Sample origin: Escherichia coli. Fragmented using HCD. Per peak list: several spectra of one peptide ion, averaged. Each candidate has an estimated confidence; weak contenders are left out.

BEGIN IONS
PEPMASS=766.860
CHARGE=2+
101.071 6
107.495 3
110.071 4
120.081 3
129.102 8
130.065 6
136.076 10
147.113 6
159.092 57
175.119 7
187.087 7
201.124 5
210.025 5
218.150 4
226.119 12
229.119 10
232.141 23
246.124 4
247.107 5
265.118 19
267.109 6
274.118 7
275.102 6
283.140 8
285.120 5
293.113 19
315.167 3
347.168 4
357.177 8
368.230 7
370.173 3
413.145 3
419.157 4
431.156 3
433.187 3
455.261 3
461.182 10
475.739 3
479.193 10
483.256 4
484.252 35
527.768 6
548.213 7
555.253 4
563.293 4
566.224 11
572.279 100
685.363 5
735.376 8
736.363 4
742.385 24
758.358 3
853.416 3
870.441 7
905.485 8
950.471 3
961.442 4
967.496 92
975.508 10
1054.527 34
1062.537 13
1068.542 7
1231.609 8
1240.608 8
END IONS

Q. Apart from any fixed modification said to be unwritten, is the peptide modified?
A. No, there is none to report.

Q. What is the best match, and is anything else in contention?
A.
* EYWSPQGIPQDGR | 0.99

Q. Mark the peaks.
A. Q immonium 101.07 | Y immonium 136.08 | W immonium 159.09 | y1 175.12 | int(PQ) 226.12 | y2 232.14 | int(WS-CO) 246.12 | a2 265.12 | int(WS) 274.12 | b2-H2O 275.10 | int(PQG) 283.14 | b2 293.11 | y3 347.17 | int(SPQG) 370.17 | b3-H2O 461.18 | y9-NH3++ 475.74 | b3 479.19 | y9++ 484.25 | y10++ 527.77 | b4-H2O 548.21 | y5-NH3 555.25 | b4 566.22 | y5 572.28 | y6 685.36 | y7 742.39 | y8-NH3 853.42 | y8 870.44 | y9-NH3 950.47 | b8 961.44 | y9 967.50 | y10 1054.53 | y11 1240.61